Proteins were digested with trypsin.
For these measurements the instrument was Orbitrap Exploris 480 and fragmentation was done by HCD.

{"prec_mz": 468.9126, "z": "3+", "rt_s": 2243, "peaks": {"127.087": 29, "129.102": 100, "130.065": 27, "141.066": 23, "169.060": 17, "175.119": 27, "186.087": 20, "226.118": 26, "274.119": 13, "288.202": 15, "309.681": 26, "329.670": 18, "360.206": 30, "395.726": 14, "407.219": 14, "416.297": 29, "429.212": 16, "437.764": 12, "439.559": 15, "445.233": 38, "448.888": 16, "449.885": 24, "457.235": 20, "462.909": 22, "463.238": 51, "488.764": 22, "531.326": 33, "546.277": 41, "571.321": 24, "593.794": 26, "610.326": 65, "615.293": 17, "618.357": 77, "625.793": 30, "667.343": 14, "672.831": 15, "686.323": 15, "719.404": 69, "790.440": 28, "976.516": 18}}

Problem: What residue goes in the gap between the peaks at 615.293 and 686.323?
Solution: Between the peaks lies a gap of 71.030, matching alanine (A), for which the residue mass is 71.037.

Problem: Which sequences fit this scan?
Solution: ANKDWATSDKIR, probability 99%

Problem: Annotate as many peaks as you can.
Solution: y1 = 175.119, y2 = 288.202, y3 = 416.297, y4 = 531.326, y5 = 618.357, y5++ = 309.681, y6 = 719.404, y6++ = 360.206, y7 = 790.440, y7++ = 395.726, y8 = 976.516, y8++ = 488.764, y9++ = 546.277, y10++ = 610.326, y10+++ = 407.219, y11++ = 667.343, y11+++ = 445.233, b2 = 186.087, b4 = 429.212, b5 = 615.293, b6 = 686.323, b2-NH3 = 169.060, prec-H2O+++ = 462.909, prec-NH3+++ = 463.238